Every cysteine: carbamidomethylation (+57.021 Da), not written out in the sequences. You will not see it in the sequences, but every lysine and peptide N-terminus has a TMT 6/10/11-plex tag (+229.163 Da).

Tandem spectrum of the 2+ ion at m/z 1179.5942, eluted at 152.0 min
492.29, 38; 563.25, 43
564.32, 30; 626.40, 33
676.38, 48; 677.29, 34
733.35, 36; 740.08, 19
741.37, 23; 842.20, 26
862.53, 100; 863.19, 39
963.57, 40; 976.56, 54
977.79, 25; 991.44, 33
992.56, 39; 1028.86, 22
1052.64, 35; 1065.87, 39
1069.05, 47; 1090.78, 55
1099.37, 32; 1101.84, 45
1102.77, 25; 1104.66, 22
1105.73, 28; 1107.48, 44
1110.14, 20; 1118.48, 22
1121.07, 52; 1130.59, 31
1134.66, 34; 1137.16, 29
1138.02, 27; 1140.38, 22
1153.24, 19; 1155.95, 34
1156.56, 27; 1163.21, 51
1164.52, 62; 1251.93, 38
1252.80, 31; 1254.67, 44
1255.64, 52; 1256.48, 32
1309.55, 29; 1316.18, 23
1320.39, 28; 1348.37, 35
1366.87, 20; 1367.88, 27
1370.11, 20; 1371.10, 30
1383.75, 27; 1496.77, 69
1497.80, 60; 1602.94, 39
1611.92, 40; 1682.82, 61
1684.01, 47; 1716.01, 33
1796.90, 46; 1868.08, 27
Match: VYAIADEIFMGGEIQETSR (prob. 99%)
Modifications: only the fixed ones | Monoisotopic mass: 2357.1776 Da | Precursor error: -1.6 ppm | Cleavages seen: 10 of 18 | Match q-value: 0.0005 | Source protein: AP complex subunit sigma (PAPYR_7823, A0ABQ8UED3) | Position in protein: 110-128 | Species: Paratrimastix pyriformis | Stretches of unproven order: V1-A3, G11-E13, I14-Q15, E16-R19
Ions assigned:
  492.29 y4+
  733.35 y6+
  976.56 y9+
  1107.48 y10+
  1254.67 y11+
  1367.88 y12+
  1496.77 y13+
  1611.92 y14+
  1682.82 y15+
  842.20 y15++
  563.25 b3+
  676.38 b4+
  991.44 b7+
  1104.66 b8+
  740.08 y13-H2O++
  963.57 a7+
  862.53 y7+ or b6+
  1497.80 y13+ iso1
  1684.01 y15+ iso1

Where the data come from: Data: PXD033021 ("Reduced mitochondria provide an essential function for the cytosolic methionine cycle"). Taxonomy: Paratrimastix pyriformis. Conditions of this sample: material: cells; tmt channels: differential centrifugation subcellular fractions (LOPIT). The peptides result from digestion with trypsin. Fragmentation: CID; instrument: Orbitrap Fusion. MS2 resolution: low (0.5 m/z tolerance).